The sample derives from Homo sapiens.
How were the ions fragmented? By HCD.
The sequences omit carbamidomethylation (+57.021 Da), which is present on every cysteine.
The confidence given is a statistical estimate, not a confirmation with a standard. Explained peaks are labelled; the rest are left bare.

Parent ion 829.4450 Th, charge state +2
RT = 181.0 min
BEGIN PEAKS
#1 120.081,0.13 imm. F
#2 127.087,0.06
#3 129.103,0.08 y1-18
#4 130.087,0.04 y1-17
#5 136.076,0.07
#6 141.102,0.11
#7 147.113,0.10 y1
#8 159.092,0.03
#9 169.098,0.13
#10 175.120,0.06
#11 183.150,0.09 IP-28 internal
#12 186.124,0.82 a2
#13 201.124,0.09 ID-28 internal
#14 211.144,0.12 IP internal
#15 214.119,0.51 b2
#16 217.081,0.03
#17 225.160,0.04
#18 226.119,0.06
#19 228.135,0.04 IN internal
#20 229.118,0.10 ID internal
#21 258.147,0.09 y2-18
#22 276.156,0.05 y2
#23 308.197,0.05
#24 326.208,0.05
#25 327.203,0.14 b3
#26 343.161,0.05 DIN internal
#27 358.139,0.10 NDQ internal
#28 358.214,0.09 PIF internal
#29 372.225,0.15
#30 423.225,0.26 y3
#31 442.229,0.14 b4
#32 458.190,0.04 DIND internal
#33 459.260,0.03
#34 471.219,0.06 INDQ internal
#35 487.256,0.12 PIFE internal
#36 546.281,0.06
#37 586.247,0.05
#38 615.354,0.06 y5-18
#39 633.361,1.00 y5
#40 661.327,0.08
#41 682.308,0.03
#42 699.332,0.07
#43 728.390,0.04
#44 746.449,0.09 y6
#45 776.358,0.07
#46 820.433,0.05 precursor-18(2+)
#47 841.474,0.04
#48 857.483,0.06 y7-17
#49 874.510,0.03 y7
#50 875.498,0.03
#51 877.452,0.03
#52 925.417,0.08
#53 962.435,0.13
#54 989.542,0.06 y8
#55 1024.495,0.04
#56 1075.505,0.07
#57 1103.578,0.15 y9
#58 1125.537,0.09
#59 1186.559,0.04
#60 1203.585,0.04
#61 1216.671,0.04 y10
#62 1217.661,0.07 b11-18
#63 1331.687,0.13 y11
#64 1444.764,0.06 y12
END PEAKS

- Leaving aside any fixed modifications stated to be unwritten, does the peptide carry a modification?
  No reportable modification.

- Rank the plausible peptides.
  NVIDINDQIPIFEK (almost certain, 99%)

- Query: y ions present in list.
  y1, y2, y3, y5, y6, y7, y8, y9, y10, y11 and y12.

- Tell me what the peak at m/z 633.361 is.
  mz=633.361; ion=y5; description=the last 5 residues (PIFEK), charge 1+